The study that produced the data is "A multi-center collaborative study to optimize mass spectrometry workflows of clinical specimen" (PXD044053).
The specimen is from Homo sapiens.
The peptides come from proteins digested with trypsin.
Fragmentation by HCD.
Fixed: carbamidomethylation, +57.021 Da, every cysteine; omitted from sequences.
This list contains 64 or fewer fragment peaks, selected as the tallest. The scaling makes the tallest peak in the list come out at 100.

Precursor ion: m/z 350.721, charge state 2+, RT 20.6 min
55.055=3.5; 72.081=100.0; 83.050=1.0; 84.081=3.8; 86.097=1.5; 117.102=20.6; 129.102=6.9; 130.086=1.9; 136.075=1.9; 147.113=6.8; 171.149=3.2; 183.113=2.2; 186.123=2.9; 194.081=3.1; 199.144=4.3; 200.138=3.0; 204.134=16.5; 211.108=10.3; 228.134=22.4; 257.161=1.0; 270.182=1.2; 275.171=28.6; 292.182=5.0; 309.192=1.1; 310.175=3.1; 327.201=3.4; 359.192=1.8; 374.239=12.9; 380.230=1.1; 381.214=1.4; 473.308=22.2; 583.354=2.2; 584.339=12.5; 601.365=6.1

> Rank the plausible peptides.
VQVVAGK
Confidence: 0.99
Close rivals: none found

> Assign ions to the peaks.
V immonium 72.081, K-NH3 immonium 84.081, y(1)-H2O 129.102, y(1)-NH3 130.086, y(1) 147.113, int(VV-CO) 171.149, y(2)-H2O 186.123, int(VV) 199.144, a(2) 200.138, y(2) 204.134, b(2)-NH3 211.108, b(2) 228.134, y(3)-H2O 257.161, int(VVA) 270.182, y(3) 275.171, b(3)-H2O 309.192, b(3)-NH3 310.175, b(3) 327.201, y(4) 374.239, y(5) 473.308, y(6)-NH3 584.339, y(6) 601.365

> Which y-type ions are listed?
y1, y2, y3, y4, y5 and y6.

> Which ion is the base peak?
m/z 72.081, ion V immonium, the immonium ion of valine.